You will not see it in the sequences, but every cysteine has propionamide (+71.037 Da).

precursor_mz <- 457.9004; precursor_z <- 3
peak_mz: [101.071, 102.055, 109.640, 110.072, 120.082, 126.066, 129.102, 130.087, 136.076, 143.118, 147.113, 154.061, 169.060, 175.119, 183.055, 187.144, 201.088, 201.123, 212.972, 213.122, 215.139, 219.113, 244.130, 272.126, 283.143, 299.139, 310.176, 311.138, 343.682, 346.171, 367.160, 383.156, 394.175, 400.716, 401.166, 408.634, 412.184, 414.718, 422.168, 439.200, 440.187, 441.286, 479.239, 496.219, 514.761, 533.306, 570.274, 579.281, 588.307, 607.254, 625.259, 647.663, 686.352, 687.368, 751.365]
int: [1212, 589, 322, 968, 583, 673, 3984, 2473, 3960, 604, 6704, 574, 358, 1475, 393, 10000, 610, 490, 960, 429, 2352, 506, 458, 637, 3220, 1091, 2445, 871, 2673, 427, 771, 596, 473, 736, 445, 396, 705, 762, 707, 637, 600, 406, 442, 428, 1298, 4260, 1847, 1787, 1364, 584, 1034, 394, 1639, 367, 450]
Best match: TIEAEAAH[Oxidation]GTVTR (90%)
Modified residues: oxidation on H8
Elemental formula: C56H94N18O22
Calculated mass: 1370.6790 Da
Error: +0.3 ppm
Matched intensity: 41%
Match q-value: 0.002
From protein: Isocitrate dehydrogenase [NADP], mitochondrial (IDH2, Q04467)
Residues: 341-353
Protein's organism: Bos taurus
Precursor neutral mass: 1370.679 Da
Annotation:
175.119 y1+
533.306 y5+
686.352 y6+
343.682 y6++
414.718 y8++
479.239 y9++
514.761 y10++
579.281 y11++
215.139 b2+
570.274 y11-H2O++
187.144 a2+
272.126 internal-AEA
401.166 internal-EAEA
102.055 Imm-E
110.072 Imm-H

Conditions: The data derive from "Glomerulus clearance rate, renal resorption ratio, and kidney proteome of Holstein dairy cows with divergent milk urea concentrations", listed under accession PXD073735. Sampled organism(s): Bos taurus. Kidney cortex and medulla powder was lysed, separated by SDS-PAGE, and each lane cut into 10 slices for in-gel trypsin digestion. Peptides were run on EASY-nLC 1200 C18 nanoLC with a Q Exactive HF Orbitrap; slice data merged per animal. Enzyme: trypsin. Instrument = Q Exactive HF.